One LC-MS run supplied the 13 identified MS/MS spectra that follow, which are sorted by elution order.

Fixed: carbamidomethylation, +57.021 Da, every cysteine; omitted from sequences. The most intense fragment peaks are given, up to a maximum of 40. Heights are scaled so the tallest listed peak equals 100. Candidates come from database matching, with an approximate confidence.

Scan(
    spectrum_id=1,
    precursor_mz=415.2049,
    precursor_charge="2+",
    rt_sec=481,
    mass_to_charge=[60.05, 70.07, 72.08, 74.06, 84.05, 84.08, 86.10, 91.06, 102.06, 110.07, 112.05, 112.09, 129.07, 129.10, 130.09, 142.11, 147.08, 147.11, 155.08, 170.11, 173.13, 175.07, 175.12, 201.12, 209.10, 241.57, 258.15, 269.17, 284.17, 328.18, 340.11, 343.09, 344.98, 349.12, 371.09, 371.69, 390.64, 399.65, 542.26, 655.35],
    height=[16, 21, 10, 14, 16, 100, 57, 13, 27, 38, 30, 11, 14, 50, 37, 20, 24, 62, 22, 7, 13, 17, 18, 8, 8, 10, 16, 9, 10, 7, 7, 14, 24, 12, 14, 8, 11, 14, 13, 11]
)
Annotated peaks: 147.11 (y1), 284.17 (y2), 542.26 (y4), 655.35 (y5), 328.18 (y5 2+), 371.69 (y6 2+), 175.07 (b2), 129.10 (y1-H2O), 130.09 (y1-NH3), 60.05 (a1), 147.08 (a2), 84.05 (imm(E-H2O)), 84.08 (imm(K-NH3)), 86.10 (imm(L/I)), 102.06 (imm(E)), 110.07 (imm(H))
Possible peptides: {"SSLEEHK": "99%"}
Modified residues: none; Calculated mass: 828.3977 Da; Mass error: -3.0 ppm; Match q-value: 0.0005; Observed mass: 828.395 Da

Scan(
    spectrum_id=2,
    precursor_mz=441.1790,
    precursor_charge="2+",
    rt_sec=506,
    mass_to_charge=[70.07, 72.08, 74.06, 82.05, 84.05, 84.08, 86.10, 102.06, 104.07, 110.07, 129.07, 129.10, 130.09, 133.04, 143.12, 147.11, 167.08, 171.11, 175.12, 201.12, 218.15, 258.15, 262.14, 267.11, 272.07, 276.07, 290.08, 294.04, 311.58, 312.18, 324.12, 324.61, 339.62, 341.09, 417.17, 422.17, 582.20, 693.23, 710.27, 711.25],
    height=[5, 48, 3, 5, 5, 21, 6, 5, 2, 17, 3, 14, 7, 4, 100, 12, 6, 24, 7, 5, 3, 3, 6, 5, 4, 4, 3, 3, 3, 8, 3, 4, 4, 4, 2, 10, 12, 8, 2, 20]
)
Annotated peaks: 147.11 (y1), 262.14 (y2), 422.17 (y3), 582.20 (y4), 711.25 (y5), 171.11 (b2), 129.10 (y1-H2O), 130.09 (y1-NH3), 693.23 (y5-H2O), 143.12 (a2), 272.07 (int EC-H2O), 276.07 (int CD), 290.08 (int EC), 72.08 (imm(V)), 84.05 (imm(E-H2O)), 84.08 (imm(K-NH3)), 102.06 (imm(E)), 133.04 (imm(C(cam)))
Possible peptides: {"AVECCDK": "99%"}
Modified residues: only the fixed ones; Calculated mass: 880.3419 Da; Mass error: +1.8 ppm; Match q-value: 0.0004; From protein: Peptidyl-prolyl cis-trans isomerase FKBP5 (FKBP5, Q13451); Observed mass: 880.343 Da

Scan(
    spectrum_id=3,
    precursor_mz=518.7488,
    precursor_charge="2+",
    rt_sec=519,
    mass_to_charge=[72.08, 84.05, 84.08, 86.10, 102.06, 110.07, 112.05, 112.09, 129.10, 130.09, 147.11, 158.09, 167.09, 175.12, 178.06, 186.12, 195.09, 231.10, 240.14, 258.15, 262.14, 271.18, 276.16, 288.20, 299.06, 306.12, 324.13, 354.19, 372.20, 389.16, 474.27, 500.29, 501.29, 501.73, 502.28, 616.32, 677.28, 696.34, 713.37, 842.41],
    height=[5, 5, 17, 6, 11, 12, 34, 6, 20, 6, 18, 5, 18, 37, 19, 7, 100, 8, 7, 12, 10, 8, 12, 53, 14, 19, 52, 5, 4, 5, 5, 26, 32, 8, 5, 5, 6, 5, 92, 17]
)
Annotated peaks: 175.12 (y1), 616.32 (y6), 713.37 (y7), 842.41 (y8), 195.09 (b2), 324.13 (b3), 158.09 (y1-NH3), 696.34 (y7-NH3), 306.12 (b3-H2O), 167.09 (a2), 84.05 (imm(E-H2O)), 102.06 (imm(E)), 110.07 (imm(H)), 112.09 (imm(R-NH3))
Possible peptides: {"GHEPGQAANR": "90%"}
Modified residues: none; Calculated mass: 1035.4846 Da; Mass error: -1.5 ppm; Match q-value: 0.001; From protein: Exportin-4 (XPO4, Q9C0E2); Observed mass: 1035.483 Da

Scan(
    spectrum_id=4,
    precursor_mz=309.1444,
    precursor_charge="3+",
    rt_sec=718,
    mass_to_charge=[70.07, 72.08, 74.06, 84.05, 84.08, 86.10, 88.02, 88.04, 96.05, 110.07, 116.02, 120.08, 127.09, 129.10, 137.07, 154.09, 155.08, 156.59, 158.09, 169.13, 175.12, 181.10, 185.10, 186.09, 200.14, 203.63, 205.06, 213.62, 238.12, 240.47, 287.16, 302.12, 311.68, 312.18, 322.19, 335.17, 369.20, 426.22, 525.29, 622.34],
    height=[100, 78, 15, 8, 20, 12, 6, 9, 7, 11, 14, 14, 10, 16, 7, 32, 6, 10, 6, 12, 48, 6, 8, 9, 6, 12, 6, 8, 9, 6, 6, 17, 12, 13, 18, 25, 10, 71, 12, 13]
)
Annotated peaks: 175.12 (y1), 322.19 (y2), 200.14 (b2), 158.09 (y1-NH3), 84.05 (imm(E-H2O)), 84.08 (imm(K-NH3)), 88.04 (imm(D)), 120.08 (imm(F))
Possible peptides: {"KAEDCFR": "90%"}
Modified residues: only the fixed ones; Calculated mass: 924.4124 Da; Mass error: -1.1 ppm; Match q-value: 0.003; From protein: Xaa-Arg dipeptidase (PM20D2, Q8IYS1); Observed mass: 924.411 Da
Another precursor seems to contribute: M(+15.99)GPPVGGHR (3+, m/z 308.49): 205.06 (b2), 302.12 (b3), 312.18 (y2), 369.20 (y3), 426.22 (y4), 525.29 (y5), 622.34 (y6)

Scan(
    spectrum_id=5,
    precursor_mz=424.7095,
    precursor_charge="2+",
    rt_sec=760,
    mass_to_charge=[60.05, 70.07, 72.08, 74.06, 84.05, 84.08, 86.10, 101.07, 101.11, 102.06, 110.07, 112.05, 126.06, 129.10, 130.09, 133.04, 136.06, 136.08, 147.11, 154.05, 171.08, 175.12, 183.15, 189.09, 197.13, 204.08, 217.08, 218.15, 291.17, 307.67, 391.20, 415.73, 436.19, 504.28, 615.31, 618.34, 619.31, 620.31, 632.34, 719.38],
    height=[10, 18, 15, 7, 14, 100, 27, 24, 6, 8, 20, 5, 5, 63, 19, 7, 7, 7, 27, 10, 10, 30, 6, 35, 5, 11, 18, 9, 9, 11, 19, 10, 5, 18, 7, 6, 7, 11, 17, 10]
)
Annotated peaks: 175.12 (y1), 391.20 (y3), 504.28 (y4), 632.34 (y5), 217.08 (b2), 615.31 (y5-NH3), 307.67 (y5-H2O 2+), 60.05 (a1), 189.09 (a2), 74.06 (imm(T)), 84.05 (imm(E-H2O)), 86.10 (imm(L/I)), 101.07 (imm(Q)), 102.06 (imm(E))
Possible peptides: {"SEQLTDR": "98%"}
Modified residues: none; Calculated mass: 847.4036 Da; Mass error: +1.0 ppm; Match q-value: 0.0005; From protein: Glycerol-3-phosphate dehydrogenase, mitochondrial (GPD2, P43304); Observed mass: 847.404 Da

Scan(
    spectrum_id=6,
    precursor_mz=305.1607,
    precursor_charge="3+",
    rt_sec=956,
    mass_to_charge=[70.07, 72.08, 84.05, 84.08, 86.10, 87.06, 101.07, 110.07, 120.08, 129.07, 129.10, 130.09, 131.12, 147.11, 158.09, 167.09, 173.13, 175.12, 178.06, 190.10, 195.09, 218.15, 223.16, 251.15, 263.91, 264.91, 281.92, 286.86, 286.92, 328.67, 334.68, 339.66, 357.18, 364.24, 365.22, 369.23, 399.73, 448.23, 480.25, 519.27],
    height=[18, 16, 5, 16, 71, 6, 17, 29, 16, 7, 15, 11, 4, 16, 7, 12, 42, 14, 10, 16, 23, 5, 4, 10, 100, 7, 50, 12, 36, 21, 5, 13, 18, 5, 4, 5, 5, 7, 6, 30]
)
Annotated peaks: 175.12 (y1), 448.23 (y3), 519.27 (y4), 328.67 (y5 2+), 357.18 (y6 2+), 158.09 (y1-NH3), 173.13 (a2), 86.10 (imm(L/I)), 110.07 (imm(H))
Possible peptides: {"SLGHACIR": "99%"}
Modified residues: only the fixed ones; Calculated mass: 912.4600 Da; Mass error: +0.3 ppm; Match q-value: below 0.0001; From protein: Palmitoyl-protein thioesterase ABHD10, mitochondrial (ABHD10, Q9NUJ1); Observed mass: 912.460 Da

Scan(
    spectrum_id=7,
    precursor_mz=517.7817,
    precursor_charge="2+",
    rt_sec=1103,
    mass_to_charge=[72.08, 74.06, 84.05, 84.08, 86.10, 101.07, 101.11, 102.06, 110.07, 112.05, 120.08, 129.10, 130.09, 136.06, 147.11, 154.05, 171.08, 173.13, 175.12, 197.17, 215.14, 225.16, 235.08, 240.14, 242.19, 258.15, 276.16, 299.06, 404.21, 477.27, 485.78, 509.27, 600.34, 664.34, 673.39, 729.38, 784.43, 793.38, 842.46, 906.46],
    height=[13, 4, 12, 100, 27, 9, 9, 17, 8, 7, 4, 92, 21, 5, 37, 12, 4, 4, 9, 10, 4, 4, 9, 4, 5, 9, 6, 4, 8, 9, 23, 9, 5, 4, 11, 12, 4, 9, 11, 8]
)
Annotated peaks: 147.11 (y1), 276.16 (y2), 404.21 (y4), 664.34 (y6), 793.38 (y7), 906.46 (y8), 242.19 (b2), 129.10 (y1-H2O), 130.09 (y1-NH3), 258.15 (y2-H2O), 600.34 (y6-CH4SO), 729.38 (y7-CH4SO), 842.46 (y8-CH4SO), 225.16 (b2-NH3), 101.11 (a1), 485.78 (parent-CH4SO 2+), 509.27 (parent-NH3 2+), 84.05 (imm(E-H2O)), 84.08 (imm(K-NH3)), 86.10 (imm(L/I)), 102.06 (imm(E))
Possible peptides: {"KLEM(+15.99)LGAEK": "99%"}
Modified residues: oxidation on M4; Calculated mass: 1033.5478 Da; Mass error: +1.0 ppm; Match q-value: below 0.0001; From protein: Mediator of RNA polymerase II transcription subunit 20 (MED20, Q9H944); Observed mass: 1033.549 Da

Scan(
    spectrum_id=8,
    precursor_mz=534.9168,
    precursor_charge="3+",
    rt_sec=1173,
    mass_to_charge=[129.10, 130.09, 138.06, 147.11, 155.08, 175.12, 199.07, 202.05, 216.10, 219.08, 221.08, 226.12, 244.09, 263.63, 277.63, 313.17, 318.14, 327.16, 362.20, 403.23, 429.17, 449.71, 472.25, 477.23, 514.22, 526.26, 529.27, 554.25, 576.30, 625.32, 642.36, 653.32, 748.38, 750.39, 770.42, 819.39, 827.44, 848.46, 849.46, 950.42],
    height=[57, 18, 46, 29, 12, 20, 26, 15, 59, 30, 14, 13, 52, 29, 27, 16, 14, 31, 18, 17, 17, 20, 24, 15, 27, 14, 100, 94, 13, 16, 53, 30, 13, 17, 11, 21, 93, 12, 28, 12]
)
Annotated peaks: 147.11 (y1), 362.20 (y3), 477.23 (y4), 576.30 (y5), 819.39 (y7), 950.42 (y8), 554.25 (b4), 277.63 (b4 2+), 653.32 (b5), 327.16 (b5 2+), 449.71 (b7 2+), 514.22 (b8 2+), 129.10 (y1-H2O), 130.09 (y1-NH3), 526.26 (a4), 625.32 (a5)
Possible peptides: {"MREHVMNEVDTNK": "99%"}
Modified residues: none; Calculated mass: 1601.7290 Da; Mass error: -0.3 ppm; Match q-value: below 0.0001; From protein: Nucleobindin-2 (NUCB2, P80303); Observed mass: 1601.729 Da

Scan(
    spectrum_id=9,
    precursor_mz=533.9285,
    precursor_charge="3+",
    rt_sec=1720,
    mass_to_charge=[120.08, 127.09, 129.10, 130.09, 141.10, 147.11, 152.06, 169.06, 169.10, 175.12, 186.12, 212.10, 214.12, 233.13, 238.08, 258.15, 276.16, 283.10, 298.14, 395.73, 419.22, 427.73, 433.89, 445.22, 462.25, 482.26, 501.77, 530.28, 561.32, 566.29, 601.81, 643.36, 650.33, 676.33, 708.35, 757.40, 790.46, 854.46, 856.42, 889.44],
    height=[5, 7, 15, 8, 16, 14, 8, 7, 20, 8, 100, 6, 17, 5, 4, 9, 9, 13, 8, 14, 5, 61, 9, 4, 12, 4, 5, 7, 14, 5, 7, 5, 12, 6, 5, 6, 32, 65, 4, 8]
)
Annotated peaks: 147.11 (y1), 276.16 (y2), 676.33 (y5), 889.44 (y7), 445.22 (y7 2+), 501.77 (y8 2+), 566.29 (y9 2+), 601.81 (y10 2+), 650.33 (y11 2+), 433.89 (y11 3+), 129.10 (y1-H2O), 130.09 (y1-NH3), 258.15 (y2-H2O), 169.06 (b2-H2O), 283.10 (b3-H2O)
Possible peptides: {"EGNPAEINVERDEK": "90%"}
Modified residues: none; Calculated mass: 1598.7536 Da; Mass error: +6.3 ppm; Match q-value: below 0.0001; From protein: Serrate RNA effector molecule homolog (SRRT, Q9BXP5); Observed mass: 1598.764 Da
Another precursor seems to contribute: NVPNLHVM(+15.99)K (2+, m/z 534.29): 214.12 (b2), 530.28 (y4), 643.36 (y5), 757.40 (y6), 854.46 (y7)

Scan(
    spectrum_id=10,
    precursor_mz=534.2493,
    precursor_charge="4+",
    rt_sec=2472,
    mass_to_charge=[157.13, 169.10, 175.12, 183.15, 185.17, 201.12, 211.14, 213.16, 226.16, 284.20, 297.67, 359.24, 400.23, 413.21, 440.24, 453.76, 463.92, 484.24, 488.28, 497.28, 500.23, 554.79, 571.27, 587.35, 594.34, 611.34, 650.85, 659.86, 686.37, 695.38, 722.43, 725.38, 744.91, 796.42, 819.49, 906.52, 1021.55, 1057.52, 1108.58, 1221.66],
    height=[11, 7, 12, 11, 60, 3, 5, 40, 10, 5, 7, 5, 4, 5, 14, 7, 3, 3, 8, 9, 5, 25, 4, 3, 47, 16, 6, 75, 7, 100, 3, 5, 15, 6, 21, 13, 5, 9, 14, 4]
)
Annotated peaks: 175.12 (y1), 359.24 (y3), 488.28 (y4), 587.35 (y5), 1057.52 (y9), 157.13 (a2)
Possible peptides: {"ALDM(+15.99)SYDHKPEDEVELAR": "90%"}
Modified residues: oxidation on M4; Calculated mass: 2132.9684 Da; Mass error: -0.2 ppm; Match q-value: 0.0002; From protein: Protein phosphatase 1G (PPM1G, O15355); Observed mass: 2132.968 Da
Another precursor seems to contribute: IVAPISDSPKPPPQR (3+, m/z 534.64): 213.16 (b2), 284.20 (b3), 400.23 (y3), 497.28 (y4), 594.34 (y5), 722.43 (y6), 819.49 (y7), 906.52 (y8), 1021.55 (y9), 1108.58 (y10), 1221.66 (y11)

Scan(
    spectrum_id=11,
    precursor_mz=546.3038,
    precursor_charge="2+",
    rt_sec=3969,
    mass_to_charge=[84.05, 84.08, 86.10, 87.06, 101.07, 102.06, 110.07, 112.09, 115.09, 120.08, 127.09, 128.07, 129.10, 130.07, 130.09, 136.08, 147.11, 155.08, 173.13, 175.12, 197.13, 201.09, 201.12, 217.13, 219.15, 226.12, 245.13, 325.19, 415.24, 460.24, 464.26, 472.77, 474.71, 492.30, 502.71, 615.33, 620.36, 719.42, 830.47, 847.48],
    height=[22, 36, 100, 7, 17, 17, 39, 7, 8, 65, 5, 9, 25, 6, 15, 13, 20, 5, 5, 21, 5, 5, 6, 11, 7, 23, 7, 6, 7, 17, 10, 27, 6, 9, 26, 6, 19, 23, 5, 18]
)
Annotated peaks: 175.12 (y1), 492.30 (y4), 620.36 (y5), 719.42 (y6), 847.48 (y7), 472.77 (y8 2+), 245.13 (b2), 830.47 (y7-NH3), 464.26 (y8-NH3 2+), 217.13 (a2), 325.19 (int PQV), 84.05 (imm(Q-NH3)), 101.07 (imm(Q)), 112.09 (imm(R-NH3)), 120.08 (imm(F))
Possible peptides: {"FPQVQAFVR": "99%"}
Modified residues: none; Calculated mass: 1090.5924 Da; Mass error: +0.6 ppm; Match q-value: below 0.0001; From protein: Selenoprotein F (SELENOF, O60613); Observed mass: 1090.593 Da

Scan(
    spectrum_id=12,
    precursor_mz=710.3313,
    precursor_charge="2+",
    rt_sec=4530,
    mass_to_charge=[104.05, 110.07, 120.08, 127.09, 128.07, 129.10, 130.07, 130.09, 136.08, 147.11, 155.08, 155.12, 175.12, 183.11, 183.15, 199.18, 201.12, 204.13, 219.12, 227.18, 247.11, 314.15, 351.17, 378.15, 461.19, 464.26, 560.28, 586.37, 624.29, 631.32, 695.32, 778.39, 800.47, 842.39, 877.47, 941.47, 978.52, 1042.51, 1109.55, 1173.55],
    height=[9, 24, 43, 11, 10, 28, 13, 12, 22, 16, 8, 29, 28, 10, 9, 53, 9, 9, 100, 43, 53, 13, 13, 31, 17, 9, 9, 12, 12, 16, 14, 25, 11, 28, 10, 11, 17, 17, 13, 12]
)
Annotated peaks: 147.11 (y1), 204.13 (y2), 351.17 (y3), 464.26 (y4), 624.29 (y5), 695.32 (y6), 842.39 (y7), 941.47 (y8), 1042.51 (y9), 1173.55 (y10), 247.11 (b2), 378.15 (b3), 129.10 (y1-H2O), 130.09 (y1-NH3), 631.32 (y6-CH4SO), 778.39 (y7-CH4SO), 877.47 (y8-CH4SO), 978.52 (y9-CH4SO), 1109.55 (y10-CH4SO), 183.11 (b2-CH4SO), 314.15 (b3-CH4SO), 461.19 (b4-H2O), 219.12 (a2), 201.12 (int TV), 104.05 (imm(M)), 120.08 (imm(F))
Possible peptides: {"M(+15.99)VMTVFACLM(+15.99)GK": "99%"}
Modified residues: oxidation on M1 and oxidation on M10; Calculated mass: 1418.6430 Da; Mass error: +3.5 ppm; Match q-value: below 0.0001; Observed mass: 1418.648 Da

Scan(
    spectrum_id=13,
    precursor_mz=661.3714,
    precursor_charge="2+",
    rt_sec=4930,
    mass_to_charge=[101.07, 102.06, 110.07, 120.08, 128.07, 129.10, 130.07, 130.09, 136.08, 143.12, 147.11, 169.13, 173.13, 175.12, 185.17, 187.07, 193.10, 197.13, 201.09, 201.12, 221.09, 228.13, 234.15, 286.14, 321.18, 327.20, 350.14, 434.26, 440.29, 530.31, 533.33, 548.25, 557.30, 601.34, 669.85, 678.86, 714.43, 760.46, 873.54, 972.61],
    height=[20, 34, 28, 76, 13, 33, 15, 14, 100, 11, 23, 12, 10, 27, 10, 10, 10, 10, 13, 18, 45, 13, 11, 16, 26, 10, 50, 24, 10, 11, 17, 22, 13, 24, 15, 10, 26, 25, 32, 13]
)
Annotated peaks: 147.11 (y1), 234.15 (y2), 321.18 (y3), 434.26 (y4), 533.33 (y5), 760.46 (y7), 873.54 (y8), 972.61 (y9), 221.09 (b2), 350.14 (b3), 129.10 (y1-H2O), 130.09 (y1-NH3), 193.10 (a2), 173.13 (int LS-CO), 187.07 (int GE), 201.12 (int LS), 228.13 (int LN), 286.14 (int GEV), 327.20 (int VLN), 440.29 (int VLNL), 102.06 (imm(E)), 136.08 (imm(Y))
Possible peptides: {"YGEVLNLVLSSK": "99%"}
Modified residues: none; Calculated mass: 1320.7289 Da; Mass error: -0.5 ppm; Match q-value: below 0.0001; From protein: DnaJ homolog subfamily C member 17 (DNAJC17, Q9NVM6); Observed mass: 1320.728 Da

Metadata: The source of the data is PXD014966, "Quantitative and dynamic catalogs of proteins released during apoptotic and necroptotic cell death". organism=Homo sapiens. The study maps proteins released by human myeloid cells undergoing TNF-induced apoptosis or necroptosis using label-free proteomics in time-course experiments. These runs are total proteomes of cells treated with vehicle, a caspase inhibitor, or TNF plus a SMAC mimetic for 1 to 7 hours. Recorded for this sample: treatment: vehicle (DMSO); time: 7 h; method: label-free. The enzyme used for digestion was trypsin. Spectra were acquired by HCD fragmentation.